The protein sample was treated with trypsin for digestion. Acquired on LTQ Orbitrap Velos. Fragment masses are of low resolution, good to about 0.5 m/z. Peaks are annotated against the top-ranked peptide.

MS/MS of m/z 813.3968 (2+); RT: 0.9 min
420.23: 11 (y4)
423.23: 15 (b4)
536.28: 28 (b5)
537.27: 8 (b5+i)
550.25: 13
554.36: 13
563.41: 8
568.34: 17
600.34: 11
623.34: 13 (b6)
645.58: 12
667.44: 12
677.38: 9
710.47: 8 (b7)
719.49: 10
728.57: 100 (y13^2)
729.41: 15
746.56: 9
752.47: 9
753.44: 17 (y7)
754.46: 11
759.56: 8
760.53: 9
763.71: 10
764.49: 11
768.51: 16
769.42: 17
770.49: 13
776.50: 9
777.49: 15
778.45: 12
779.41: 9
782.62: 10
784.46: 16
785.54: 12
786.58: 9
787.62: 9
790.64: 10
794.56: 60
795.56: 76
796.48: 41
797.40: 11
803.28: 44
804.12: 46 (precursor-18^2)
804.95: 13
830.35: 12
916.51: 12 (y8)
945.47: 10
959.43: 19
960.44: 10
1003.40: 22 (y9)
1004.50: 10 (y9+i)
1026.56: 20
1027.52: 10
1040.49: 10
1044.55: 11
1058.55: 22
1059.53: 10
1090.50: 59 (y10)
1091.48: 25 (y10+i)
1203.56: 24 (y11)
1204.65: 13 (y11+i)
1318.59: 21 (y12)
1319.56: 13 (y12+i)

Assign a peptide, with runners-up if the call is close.
VAHDISSYSFVAMAK
Chance of being right: 0.99
Alternative assignments: none close